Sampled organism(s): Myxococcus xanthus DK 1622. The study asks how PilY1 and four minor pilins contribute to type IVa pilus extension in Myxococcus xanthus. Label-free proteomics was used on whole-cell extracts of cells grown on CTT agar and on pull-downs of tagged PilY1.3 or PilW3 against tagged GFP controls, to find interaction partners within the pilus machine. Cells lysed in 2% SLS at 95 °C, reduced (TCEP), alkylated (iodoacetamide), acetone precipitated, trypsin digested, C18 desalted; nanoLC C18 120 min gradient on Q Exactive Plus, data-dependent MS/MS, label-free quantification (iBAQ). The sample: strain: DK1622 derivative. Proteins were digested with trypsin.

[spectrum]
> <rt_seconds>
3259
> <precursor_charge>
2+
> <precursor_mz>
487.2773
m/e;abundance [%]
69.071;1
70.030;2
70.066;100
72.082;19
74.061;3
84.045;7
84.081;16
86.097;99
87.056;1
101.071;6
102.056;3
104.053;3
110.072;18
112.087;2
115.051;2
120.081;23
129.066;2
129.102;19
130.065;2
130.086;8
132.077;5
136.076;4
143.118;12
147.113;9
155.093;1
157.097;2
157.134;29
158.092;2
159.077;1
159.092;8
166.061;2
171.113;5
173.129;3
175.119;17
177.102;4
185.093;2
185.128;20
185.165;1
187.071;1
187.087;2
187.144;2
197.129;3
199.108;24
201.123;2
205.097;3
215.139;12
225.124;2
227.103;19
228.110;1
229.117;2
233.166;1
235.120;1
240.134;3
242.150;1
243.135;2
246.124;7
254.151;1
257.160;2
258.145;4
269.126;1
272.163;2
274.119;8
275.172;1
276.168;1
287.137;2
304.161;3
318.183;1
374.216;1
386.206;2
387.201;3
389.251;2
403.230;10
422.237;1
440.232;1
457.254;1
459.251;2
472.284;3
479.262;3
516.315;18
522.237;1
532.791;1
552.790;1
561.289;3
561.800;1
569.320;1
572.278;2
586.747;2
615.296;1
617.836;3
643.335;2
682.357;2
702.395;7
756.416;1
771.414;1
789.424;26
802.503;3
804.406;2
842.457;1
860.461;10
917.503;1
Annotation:
- 175.119: y1+
- 304.161: y2+
- 403.230: y3+
- 516.315: y4+
- 702.395: y5+
- 789.424: y6+
- 860.461: y7+
- 185.128: b2+
- 272.163: b3+
- 158.092: y1-NH3+
- 287.137: y2-NH3+
- 386.206: y3-NH3+
- 771.414: y6-H2O+
- 842.457: y7-H2O+
- 254.151: b3-H2O+
- 440.232: b4-H2O+
- 157.134: a2+
- 387.201: internal SWL
- 72.082: imm V
- 84.045: imm E-H2O
- 86.097: imm L/I
- 102.056: imm E
- 112.087: imm R-NH3
- 159.092: imm W
Proposed peptide: LASWLVER
Est. probability: 0.99
PTMs: none
Elemental formula: C45H72N12O12
Theoretical neutral mass: 972.5393 Da
Mass error: +0.8 ppm
Bond coverage: 7 of 7
Species: Myxococcus xanthus
Order not fixed by the main ion series: none